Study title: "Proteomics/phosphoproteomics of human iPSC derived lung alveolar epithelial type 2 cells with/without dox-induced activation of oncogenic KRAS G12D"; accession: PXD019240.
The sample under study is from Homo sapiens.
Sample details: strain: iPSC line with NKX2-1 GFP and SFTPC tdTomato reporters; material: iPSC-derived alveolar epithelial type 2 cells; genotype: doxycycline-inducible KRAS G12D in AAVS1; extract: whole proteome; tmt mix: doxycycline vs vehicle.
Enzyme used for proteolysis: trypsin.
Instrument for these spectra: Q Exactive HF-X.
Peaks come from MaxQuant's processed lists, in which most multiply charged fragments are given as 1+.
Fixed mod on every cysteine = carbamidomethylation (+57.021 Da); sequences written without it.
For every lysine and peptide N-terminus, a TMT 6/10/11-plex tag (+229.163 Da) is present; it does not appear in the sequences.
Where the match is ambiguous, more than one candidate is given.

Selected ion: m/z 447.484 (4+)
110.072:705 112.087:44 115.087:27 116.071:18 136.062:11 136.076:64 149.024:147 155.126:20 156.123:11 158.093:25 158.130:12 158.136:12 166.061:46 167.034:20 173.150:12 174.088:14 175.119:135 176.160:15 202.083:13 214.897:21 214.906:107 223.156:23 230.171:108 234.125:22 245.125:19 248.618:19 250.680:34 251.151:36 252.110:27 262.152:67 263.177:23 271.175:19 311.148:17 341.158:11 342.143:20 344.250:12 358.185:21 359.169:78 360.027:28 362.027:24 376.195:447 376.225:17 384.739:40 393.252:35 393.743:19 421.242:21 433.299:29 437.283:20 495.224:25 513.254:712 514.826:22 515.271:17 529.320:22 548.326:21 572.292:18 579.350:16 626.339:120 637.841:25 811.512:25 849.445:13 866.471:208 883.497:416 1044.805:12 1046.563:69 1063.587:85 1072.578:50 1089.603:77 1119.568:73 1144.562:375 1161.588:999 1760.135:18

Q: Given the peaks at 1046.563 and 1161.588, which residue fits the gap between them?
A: The two peaks differ by 115.025; this matches aspartate (D), residue mass 115.027.

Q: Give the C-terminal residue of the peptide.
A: The residue is arginine (R).

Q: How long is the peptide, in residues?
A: 12 residues in total.

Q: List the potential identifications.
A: RRPEDYDIHNSR (99%)

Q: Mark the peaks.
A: {"110.072": "Imm-H", "112.087": "Imm-R-NH3", "136.076": "Imm-Y", "158.093": "y1-NH3", "174.088": "internal NS-CO", "175.119": "y1", "202.083": "internal NS", "223.156": "internal IH-CO", "230.171": "cleaved tag", "245.125": "y2-NH3", "248.618": "y4-NH3 2+", "251.151": "internal IH", "252.110": "internal HN", "262.152": "y2", "263.177": "b2-NH3 2+", "358.185": "y3-H2O", "359.169": "y3-NH3", "376.195": "y3", "376.225": "b4-NH3 2+", "384.739": "b4 2+", "513.254": "y4", "515.271": "b6-NH3 2+", "572.292": "b7-H2O 2+", "626.339": "y5", "637.841": "b8 2+", "866.471": "b5-NH3", "883.497": "b5", "1046.563": "b6", "1144.562": "b7-NH3", "1161.588": "b7"}